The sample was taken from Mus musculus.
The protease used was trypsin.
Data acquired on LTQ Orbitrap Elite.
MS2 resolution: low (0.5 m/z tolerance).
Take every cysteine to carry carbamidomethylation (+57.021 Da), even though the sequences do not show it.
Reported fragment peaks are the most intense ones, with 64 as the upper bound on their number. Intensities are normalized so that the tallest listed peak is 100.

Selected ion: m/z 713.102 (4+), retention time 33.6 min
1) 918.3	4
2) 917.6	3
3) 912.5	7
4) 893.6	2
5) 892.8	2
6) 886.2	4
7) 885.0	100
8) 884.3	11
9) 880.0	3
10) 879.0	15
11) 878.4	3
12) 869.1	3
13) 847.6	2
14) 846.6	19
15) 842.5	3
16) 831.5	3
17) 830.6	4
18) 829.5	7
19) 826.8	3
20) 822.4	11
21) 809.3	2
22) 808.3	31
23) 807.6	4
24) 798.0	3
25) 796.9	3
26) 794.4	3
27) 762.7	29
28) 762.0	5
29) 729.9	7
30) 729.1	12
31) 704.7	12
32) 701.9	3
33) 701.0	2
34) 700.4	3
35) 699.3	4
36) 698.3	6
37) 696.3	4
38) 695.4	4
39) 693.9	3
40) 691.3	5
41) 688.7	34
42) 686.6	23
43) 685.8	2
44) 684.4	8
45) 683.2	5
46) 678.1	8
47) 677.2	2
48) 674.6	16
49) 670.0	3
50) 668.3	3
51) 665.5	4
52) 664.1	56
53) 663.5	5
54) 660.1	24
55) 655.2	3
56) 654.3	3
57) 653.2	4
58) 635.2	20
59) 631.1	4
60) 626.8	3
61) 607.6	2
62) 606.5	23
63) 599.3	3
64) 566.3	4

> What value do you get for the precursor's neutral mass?
2848.379 Da, obtained as 4 × (m/z − 1.00728).

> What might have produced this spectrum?
- VVDDHVEVHARHEERPDEHGFIAR - 99%

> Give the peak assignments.
y7 at 829.5; y11++ at 664.1; b5 at 566.3; b7 +VE at 794.4; b13++ at 762.7; b17+++ at 674.6; y7 iso1 at 830.6